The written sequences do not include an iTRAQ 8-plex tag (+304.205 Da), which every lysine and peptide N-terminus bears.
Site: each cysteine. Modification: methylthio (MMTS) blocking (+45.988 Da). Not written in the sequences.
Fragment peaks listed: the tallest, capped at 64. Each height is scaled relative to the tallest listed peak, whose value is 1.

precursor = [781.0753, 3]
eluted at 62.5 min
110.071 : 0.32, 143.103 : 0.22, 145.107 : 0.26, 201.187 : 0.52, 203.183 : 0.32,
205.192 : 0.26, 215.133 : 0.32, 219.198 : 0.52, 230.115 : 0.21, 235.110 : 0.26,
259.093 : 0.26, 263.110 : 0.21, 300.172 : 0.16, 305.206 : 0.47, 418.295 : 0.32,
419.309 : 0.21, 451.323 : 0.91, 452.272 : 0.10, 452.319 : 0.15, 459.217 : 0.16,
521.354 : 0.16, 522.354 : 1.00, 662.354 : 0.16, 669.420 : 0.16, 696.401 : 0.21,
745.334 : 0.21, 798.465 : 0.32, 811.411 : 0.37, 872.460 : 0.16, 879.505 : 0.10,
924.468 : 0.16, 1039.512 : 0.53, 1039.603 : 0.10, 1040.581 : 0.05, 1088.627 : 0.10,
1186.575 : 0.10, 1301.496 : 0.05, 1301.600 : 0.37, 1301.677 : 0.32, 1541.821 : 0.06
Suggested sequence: LYDDIDFDIEEFAK (99%)
Monoisotopic mass: 2340.1987 Da
Precursor error: +2.3 ppm
Bonds covered: 9 of 13
Protein match: Cytosolic non-specific dipeptidase (CNDP2, Q96KP4)
Position in protein: 276-289
Protein's organism: Homo sapiens
Precursor neutral mass: 2340.204 Da
Order not fixed by the main ion series: Y2-D4, I5-D6, I9-E10
Ions assigned:
418.295  b1
451.323  y1
522.354  y2
669.420  y3
798.465  y4
811.411  b4
1039.512  b6
1040.581  y6
1186.575  b7
1301.600  b8

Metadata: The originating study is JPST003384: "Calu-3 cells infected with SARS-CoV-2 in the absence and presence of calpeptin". The sample analysed here came from Homo sapiens. Sample details: strain: Calu-3; material: cells. Peptides were generated by digestion with trypsin. Source instrument: TripleTOF 5600.